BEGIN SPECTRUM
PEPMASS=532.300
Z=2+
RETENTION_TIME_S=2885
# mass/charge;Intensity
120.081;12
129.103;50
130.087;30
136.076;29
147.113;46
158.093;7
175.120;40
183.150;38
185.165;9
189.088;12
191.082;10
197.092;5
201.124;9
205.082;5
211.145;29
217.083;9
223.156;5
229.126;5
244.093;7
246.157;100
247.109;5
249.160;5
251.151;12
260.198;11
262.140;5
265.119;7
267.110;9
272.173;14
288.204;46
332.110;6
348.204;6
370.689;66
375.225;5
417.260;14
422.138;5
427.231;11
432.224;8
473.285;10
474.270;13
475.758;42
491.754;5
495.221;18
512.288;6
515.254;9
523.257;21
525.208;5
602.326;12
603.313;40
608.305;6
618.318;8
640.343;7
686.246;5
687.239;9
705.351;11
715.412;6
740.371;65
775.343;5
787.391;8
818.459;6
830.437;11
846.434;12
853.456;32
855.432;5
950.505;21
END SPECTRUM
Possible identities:
* IPIHELDAR | 0.99
Monoisotopic mass: 1062.5822 Da | Bond coverage: 7 of 8 | Organism: Bombyx mori
Explained peaks: 246.157 -> y2 | 370.689 -> y6++ | 740.371 -> y6 | 475.758 -> y8++ | 603.313 -> y5 | 175.120 -> y1 | 183.150 -> a2 | 853.456 -> y7 | 211.145 -> b2 | 950.505 -> y8 | 495.221 -> internal HELD | 474.270 -> y4 | 251.151 -> internal IH | 427.231 -> y7++ | 267.110 -> internal HE | 158.093 -> y1-NH3 | 348.204 -> internal PIH | 223.156 -> internal IH-CO

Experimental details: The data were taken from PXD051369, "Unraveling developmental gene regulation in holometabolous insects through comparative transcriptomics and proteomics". The biological source of the sample is Bombyx mori. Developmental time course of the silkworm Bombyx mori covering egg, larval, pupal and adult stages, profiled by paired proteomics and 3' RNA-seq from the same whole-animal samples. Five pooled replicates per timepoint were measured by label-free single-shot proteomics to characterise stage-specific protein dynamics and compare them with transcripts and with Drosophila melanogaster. Sample details: material: whole animal; time: pupa, day 3 post-pupation; stage: pupa. Proteins were cut into peptides with trypsin. Acquired on Orbitrap Exploris 480 with HCD.